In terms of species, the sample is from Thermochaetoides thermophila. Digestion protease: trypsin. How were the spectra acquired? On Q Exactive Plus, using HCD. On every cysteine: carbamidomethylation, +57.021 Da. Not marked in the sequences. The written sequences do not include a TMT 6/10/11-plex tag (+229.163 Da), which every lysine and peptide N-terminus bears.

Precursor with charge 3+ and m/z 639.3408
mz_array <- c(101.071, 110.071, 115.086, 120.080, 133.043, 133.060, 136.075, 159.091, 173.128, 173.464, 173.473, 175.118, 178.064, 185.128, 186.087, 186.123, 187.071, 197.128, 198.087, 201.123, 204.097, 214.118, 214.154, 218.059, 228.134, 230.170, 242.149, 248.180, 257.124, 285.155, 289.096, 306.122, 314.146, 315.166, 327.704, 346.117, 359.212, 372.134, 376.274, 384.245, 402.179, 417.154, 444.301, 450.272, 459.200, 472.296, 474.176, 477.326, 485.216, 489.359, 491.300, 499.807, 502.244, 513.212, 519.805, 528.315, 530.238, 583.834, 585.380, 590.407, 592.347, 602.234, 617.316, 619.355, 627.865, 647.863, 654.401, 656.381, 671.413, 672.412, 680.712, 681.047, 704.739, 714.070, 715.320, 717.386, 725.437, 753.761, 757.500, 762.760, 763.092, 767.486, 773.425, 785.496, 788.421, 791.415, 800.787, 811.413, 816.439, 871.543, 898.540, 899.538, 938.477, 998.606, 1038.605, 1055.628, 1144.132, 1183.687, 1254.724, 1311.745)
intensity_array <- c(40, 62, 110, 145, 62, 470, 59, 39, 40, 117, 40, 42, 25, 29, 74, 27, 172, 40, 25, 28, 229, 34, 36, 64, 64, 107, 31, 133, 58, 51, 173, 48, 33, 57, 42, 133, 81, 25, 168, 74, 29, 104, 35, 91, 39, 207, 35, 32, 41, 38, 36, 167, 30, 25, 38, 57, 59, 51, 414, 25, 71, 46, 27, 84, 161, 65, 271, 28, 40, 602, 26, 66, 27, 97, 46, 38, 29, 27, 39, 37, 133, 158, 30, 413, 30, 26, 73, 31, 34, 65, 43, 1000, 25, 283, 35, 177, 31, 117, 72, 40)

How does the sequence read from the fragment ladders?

The neutral mass of the precursor (m/z 639.3408, 3+) is 1915.001 Da.

b series read N-terminus first; origin at a proton (1.007):
b1 359.212: +358.205 = E with the terminal +229.16
b2 472.296: +113.084 = L/I
b3 585.380: +113.084 = L/I
b4 672.412: +87.032 = S
b5 785.496: +113.084 = L/I
b6 899.538: +114.042 = N
b7 998.606: +99.068 = V
b8 1055.628: +57.022 = G
b9 1183.687: +128.059 = Q
b10 1254.724: +71.037 = A
b11 1311.745: +57.021 = G
Gap between the last b ion and the whole peptide (MH+, less water): 586.25 = a gap of unknown composition

Partial sequence: ELLSLNVGQAG<586.25>. Mass does not tell L from I, so L stands for either.

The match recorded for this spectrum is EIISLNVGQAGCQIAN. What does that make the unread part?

586.25: C[Carbamidomethyl]QIAN, 586.253 by calculation
Its calculated mass is 1915.004 Da, and the precursor gives 1915.001.

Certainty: 99%
Interpreted peaks: b6 = 899.54, b4 = 672.41, y1 = 133.06, b3 = 585.38, b5 = 785.50, b7 = 998.61, b4-H2O = 654.40, y2 = 204.10, b2 = 472.30, b8 = 1055.63, CQ internal = 289.10, y2-NH3 = 187.07, b5-H2O = 767.49, GCQ internal = 346.12, b9 = 1183.69, intact tag = 230.17, QAGC internal = 417.15, b1 = 359.21, y2-H2O = 186.09, b10 = 1254.72, a6 = 871.54, LN internal = 228.13, GC internal = 218.06, imm C(cam) = 133.04, GQA internal = 257.12, SLN internal = 315.17, VGQ internal = 285.16, imm Q = 101.07, b11 = 1311.75, IS-CO internal = 173.13, GCQI internal = 459.20, a5 = 757.50, QI-CO internal = 214.15, a2 = 444.30, b8-NH3 = 1038.61, NV internal = 214.12, GQAG internal = 314.15, QI internal = 242.15, IA internal = 185.13, CQI internal = 402.18, IS internal = 201.12, NV-CO internal = 186.12